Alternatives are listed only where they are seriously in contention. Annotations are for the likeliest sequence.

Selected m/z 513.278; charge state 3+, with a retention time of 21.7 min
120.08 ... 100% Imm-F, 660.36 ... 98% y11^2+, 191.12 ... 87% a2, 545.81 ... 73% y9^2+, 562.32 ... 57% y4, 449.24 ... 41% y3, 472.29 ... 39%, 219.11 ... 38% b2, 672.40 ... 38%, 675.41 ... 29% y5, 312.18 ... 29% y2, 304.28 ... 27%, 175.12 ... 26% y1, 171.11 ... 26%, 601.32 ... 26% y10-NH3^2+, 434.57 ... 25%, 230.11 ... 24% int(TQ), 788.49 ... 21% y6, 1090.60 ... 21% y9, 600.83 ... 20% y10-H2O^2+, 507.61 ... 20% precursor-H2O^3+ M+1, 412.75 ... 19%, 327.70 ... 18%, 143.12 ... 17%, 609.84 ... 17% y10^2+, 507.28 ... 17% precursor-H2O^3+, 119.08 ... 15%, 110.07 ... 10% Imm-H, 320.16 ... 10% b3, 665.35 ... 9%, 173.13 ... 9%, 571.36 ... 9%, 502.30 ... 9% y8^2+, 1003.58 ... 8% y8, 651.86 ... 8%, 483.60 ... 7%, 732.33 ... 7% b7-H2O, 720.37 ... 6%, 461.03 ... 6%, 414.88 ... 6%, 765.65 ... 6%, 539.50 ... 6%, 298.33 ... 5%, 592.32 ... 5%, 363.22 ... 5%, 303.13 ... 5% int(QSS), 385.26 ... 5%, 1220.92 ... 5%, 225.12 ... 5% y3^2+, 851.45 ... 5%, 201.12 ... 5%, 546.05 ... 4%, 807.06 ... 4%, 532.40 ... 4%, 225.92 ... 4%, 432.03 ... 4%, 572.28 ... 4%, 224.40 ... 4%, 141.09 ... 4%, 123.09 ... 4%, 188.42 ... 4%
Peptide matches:
- AFTQSSQLILHHR: high, 99%
Elemental formula: C68H108N22O19 | Source protein: Zinc finger protein 420 (ZNF420, Q8TAQ5) | Species: Homo sapiens

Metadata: The biological material was derived from Homo sapiens. Recorded for this sample: strain: U2OS; material: cells; method: Q Exactive HF; fraction: F6. Cleaved with trypsin. Fragmentation type: HCD.